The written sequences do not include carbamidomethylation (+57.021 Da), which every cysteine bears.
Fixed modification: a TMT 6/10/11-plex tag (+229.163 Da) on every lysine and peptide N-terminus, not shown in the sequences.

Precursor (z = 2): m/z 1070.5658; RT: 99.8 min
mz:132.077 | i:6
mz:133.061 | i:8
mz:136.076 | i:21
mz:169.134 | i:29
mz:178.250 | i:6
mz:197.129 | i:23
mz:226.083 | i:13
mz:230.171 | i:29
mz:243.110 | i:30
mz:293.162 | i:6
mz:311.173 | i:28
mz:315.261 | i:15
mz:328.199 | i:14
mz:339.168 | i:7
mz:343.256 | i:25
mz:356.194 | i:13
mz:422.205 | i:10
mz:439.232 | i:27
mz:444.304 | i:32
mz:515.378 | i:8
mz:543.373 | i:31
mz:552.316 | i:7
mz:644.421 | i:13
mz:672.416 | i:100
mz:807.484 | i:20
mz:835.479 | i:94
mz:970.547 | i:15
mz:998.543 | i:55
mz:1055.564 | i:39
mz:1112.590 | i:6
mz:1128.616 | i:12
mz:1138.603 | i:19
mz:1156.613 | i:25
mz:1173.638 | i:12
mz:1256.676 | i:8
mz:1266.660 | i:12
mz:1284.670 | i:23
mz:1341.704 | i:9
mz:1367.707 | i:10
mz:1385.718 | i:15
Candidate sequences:
1. ITVEYYGTQTPVNQLAN: 0.99
Modified residues: only the fixed ones | Molecular formula: C93[13C]4H151N22[15N]O31 | Monoisotopic mass: 2139.1051 Da | Error: +5.6 ppm | Matched intensity: 90% | Bonds covered: 11 of 16 | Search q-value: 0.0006 | Source protein: Ribosome-recycling factor (frr, B8FRG2) | Taxon: Desulfitobacterium hafniense | Precursor neutral mass: 2139.117 Da
Peak annotations: 133.06 y1+ | 343.26 b1+ | 444.30 b2+ | 543.37 b3+ | 672.42 b4+ | 835.48 b5+ | 998.54 b6+ | 1055.56 b7+ | 1156.61 b8+ | 1284.67 b9+ | 1385.72 b10+ | 1138.60 b8-H2O+ | 1266.66 b9-H2O+ | 1367.71 b10-H2O+ | 315.26 a1+ | 515.38 a3+ | 644.42 a4+ | 807.48 a5+ | 970.55 a6+ | 1128.62 a8+ | 1256.68 a9+ | 169.13 internal PV-CO | 197.13 internal PV | 243.11 internal NQ | 311.17 internal PVN | 356.19 internal NQL | 439.23 internal PVNQ | 552.32 internal PVNQL | 136.08 Imm-Y | 230.17 whole tag

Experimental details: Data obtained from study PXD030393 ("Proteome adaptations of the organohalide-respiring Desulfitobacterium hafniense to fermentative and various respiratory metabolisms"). The material is from Desulfitobacterium hafniense DCB-2. Conditions of this sample: strain: DCB-2; material: cells; extract: OFF-Gel peptide fraction; fraction: 01. Peptides were produced with trypsin as the protease. The fragmentation method was HCD, and the measurements were made on Orbitrap Fusion Lumos.